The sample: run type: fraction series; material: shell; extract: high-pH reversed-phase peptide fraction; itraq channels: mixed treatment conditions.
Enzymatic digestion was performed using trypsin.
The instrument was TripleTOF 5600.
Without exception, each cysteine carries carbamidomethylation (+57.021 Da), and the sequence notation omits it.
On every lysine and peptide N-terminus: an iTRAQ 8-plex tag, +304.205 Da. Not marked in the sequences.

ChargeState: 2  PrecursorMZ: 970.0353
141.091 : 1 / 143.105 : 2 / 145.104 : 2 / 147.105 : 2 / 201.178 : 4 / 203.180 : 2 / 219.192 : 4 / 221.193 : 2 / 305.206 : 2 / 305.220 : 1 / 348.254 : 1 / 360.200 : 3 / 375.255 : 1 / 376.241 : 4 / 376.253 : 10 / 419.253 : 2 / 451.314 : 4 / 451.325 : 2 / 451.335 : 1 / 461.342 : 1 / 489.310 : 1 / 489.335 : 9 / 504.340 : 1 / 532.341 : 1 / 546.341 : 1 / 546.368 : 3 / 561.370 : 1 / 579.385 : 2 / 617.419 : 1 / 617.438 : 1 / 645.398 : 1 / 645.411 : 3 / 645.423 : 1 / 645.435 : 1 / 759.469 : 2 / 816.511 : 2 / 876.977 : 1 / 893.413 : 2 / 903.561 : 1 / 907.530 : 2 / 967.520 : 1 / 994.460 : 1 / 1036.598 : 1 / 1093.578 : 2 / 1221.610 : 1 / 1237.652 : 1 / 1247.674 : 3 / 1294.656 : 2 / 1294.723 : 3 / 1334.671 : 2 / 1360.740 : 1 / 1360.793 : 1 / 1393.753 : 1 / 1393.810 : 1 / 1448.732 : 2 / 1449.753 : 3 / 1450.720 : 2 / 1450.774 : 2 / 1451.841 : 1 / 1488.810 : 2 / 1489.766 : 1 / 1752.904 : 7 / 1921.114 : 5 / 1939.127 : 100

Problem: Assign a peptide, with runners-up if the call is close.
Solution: AIGVGGGSETNLQK (confidence 99%)

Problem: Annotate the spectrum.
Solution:
m/z 348.254: a_1
m/z 376.253: b_1
m/z 451.314: y_1
m/z 461.342: a_2
m/z 489.335: b_2
m/z 561.370: y_2-H2O
m/z 579.385: y_2
m/z 645.423: b_4
m/z 759.469: b_6
m/z 1036.598: y_6
m/z 1237.652: y_9
m/z 1247.674: b_11
m/z 1360.740: b_12
m/z 1393.753: y_11
m/z 1450.774: y_12
m/z 1488.810: b_13

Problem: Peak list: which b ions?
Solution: b1, b2, b4, b6, b11, b12 and b13.

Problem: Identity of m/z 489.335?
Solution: mz=489.335; ion=b_2; description=the first 2 residues (AI), charge 1+